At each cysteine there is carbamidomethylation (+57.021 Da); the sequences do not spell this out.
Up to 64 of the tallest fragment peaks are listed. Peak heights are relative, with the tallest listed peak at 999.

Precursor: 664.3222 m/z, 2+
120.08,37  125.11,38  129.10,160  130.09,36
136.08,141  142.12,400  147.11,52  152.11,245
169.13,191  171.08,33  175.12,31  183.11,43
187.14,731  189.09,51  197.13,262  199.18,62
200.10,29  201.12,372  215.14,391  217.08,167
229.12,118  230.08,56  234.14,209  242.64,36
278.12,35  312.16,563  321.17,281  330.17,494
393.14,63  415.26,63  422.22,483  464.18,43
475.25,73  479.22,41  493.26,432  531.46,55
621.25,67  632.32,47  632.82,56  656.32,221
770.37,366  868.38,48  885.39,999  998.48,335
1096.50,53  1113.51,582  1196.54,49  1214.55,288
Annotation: y1 (147.11), y2 (234.14), y3 (321.17), y4 (422.22), y5 (493.26), y6 (656.32), y7 (770.37), y8 (885.39), y9 (998.48), y10 (1113.51), y11 (1214.55), b2 (215.14), b3 (330.17), y1-H2O (129.10), y1-NH3 (130.09), y5-H2O (475.25), y11-H2O (1196.54), b2-H2O (197.13), b3-H2O (312.16), a2 (187.14), int TS-H2O (171.08), int TS (189.09), int DI-CO (201.12), int TD (217.08), int DI (229.12), int DN (230.08), int NY (278.12), int DNY (393.14), int DNYA (464.18), immonium Y (136.08)
Sequences that fit:
1. LTDIDNYATSSK [99%]
Modifications: none | Monoisotopic mass: 1326.6303 Da | Mass error: -0.4 ppm | Intensity explained: 84% | Bond coverage: 11 of 11 | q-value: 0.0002 | Precursor neutral mass: 1326.630 Da | Order taken from the database: none

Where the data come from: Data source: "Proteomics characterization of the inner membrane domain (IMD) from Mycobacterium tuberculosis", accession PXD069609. The biological material was derived from Mycobacterium tuberculosis TBR27. The sample: material: inner membrane domain fraction; medium: Middlebrook 7H9 with OADC. Proteolysis was carried out with trypsin. The spectra were recorded on Q Exactive.